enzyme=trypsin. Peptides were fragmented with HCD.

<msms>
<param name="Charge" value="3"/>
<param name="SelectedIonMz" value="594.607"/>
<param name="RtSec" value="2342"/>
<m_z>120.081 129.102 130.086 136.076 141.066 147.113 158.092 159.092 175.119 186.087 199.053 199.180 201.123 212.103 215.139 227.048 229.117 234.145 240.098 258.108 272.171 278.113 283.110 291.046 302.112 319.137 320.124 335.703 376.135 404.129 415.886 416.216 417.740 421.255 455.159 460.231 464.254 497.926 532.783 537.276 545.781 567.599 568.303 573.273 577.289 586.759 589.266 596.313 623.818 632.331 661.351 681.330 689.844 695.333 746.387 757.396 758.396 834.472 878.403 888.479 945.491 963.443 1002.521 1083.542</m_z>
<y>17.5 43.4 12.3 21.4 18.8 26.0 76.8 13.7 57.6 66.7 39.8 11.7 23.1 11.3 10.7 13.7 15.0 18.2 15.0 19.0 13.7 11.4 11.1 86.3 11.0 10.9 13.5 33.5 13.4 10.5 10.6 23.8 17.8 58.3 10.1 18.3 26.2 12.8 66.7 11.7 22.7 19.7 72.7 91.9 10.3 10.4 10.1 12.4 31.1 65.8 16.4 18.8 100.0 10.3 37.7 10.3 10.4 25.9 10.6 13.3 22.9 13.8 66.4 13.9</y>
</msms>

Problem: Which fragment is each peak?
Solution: y1 at 175.119, y5²⁺ at 335.703, y7²⁺ at 464.254, y8²⁺ at 532.783, y9²⁺ at 568.303, y10²⁺ at 632.331, y11²⁺ at 689.844, y11³⁺ at 460.231, y12²⁺ at 746.387, y12³⁺ at 497.926, b2 at 291.046, b3 at 404.129, y1-NH3 at 158.092, y10-NH3²⁺ at 623.818, y11-NH3²⁺ at 681.330, b2-CH4SO at 227.048, b4-CH4SO at 455.159, a3 at 376.135, prec-CH4SO³⁺ at 573.273, ID-CO internal at 201.123, ID internal at 229.117, QE-H2O internal at 240.098, QE internal at 258.108

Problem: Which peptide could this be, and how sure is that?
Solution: C(pyrocam)M(ox)IDQAHQEERPIR (90%)